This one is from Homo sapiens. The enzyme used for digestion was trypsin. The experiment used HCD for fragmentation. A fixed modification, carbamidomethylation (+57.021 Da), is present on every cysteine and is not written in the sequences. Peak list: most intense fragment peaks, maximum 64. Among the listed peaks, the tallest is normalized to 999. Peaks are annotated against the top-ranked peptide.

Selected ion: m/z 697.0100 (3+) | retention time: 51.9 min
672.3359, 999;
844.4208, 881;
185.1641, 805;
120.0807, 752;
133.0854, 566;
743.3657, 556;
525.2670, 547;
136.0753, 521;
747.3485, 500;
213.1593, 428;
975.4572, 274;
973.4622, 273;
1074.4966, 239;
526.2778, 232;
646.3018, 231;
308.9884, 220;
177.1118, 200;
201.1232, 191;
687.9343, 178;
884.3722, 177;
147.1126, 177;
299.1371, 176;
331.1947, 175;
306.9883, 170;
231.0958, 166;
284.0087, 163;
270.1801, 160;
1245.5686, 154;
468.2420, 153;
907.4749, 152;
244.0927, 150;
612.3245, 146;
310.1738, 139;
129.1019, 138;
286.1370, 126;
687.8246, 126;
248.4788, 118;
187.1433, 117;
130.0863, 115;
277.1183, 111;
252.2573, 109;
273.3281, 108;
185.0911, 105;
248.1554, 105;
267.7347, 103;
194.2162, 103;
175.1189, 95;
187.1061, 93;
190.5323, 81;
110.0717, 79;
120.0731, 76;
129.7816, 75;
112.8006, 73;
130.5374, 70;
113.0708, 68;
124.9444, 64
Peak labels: [(147.1126, "y(1) +K"), (310.1738, "y(2) +Y"), (468.2420, "y(4) +SA"), (525.2670, "y(5) +G"), (672.3359, "y(6) +F"), (743.3657, "y(7) +A"), (844.4208, "y(8) +T"), (973.4622, "y(9) +E"), (1074.4966, "y(10) +T"), (213.1593, "b(2) +IV"), (270.1801, "b(3) +G"), (129.1019, "y(1)-H2O"), (130.0863, "y(1)-NH3"), (185.1641, "a(2)"), (201.1232, "internal-VT"), (231.0958, "internal-TE"), (286.1370, "internal-GLD"), (120.0807, "immonium F"), (136.0753, "immonium Y")]
Top candidate: IVGLDQ(deam)VTGMTETAFGSAYK
Estimated confidence: 90%
Competing matches: IVGLDQVTGMTETAFGSAYK with an M+1 precursor - 5%
Monoisotopic mass: 2088.0085 Da
Error: -0.2 ppm
From protein: Myosin-10 (MYH10, P35580)
Position in protein: 625-644
Taxon: Homo sapiens
Precursor neutral mass: 2088.008 Da
Stretches of unproven order: I1-V2, L4-M10, S17-A18